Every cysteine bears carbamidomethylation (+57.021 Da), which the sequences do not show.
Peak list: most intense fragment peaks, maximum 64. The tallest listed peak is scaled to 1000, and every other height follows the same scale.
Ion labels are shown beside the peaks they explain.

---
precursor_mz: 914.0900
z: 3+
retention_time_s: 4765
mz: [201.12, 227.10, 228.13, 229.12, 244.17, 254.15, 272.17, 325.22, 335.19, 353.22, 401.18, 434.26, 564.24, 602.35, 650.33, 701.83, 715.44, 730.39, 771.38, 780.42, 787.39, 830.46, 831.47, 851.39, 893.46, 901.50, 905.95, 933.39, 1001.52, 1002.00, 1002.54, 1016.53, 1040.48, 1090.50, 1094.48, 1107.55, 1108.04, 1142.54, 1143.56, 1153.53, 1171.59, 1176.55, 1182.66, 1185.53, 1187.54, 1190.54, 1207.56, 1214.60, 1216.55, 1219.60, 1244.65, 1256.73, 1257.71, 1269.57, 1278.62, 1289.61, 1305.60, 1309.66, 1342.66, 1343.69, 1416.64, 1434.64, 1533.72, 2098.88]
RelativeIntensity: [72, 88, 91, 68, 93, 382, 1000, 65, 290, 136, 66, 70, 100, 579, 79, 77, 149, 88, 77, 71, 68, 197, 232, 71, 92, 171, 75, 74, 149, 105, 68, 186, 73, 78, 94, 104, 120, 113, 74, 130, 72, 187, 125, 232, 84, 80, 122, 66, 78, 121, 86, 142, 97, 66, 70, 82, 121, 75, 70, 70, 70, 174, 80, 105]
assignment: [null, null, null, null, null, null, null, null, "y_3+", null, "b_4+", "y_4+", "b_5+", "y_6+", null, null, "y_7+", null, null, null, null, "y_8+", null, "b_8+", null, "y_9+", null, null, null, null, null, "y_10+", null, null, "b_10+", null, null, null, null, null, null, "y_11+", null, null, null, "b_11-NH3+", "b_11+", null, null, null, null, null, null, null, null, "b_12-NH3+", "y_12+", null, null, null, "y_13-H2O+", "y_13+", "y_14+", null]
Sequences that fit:
  ASNQYSTVENIVEECDADLPAVSTK (prob. 0.99)
Chemical formula: C114H182N30O46S | Monoisotopic mass: 2739.2545 Da | Mass error: -2.3 ppm | Bond coverage: 15 of 24 | From protein: Rab proteins geranylgeranyltransferase component A (100116455, A0A7M7H7X0) | Position in protein: 85-109 | Species: Nasonia vitripennis | Order taken from the database: A1-Q4, S6-V8, E9-N10, P20-A21, S23-K25

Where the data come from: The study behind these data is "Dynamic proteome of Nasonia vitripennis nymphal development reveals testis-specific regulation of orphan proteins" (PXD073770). The sample material stems from Nasonia vitripennis. The protease used was trypsin. The experiment used Q Exactive HF as its mass spectrometer.